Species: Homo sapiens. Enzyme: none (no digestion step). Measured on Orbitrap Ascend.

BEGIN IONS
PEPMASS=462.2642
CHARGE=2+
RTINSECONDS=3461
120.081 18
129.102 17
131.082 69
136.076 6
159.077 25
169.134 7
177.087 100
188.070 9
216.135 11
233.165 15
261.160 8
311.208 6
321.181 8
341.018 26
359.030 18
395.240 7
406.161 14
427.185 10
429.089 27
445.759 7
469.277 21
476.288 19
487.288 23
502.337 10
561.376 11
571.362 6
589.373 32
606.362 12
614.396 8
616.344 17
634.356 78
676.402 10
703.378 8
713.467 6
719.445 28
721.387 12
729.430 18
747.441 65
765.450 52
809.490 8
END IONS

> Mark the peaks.
177.087 [y2 +SA] | 765.450 [y7] | 159.077 [b2 +SA] | 487.288 [b5 +SKI] | 634.356 [b6 +F] | 747.441 [b7 +I] | 469.277 [b5-H2O] | 616.344 [b6-H2O] | 729.430 [b7-H2O] | 131.082 [a2] | 606.362 [a6] | 719.445 [a7] | 216.135 [internal SK] | 233.165 [internal IF-CO] | 261.160 [internal IF] | 476.288 [internal SKIF] | 502.337 [internal KIFI] | 120.081 [immonium F]

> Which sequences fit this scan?
SASKIFISA [confident]

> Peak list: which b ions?
b2, b5, b6 and b7.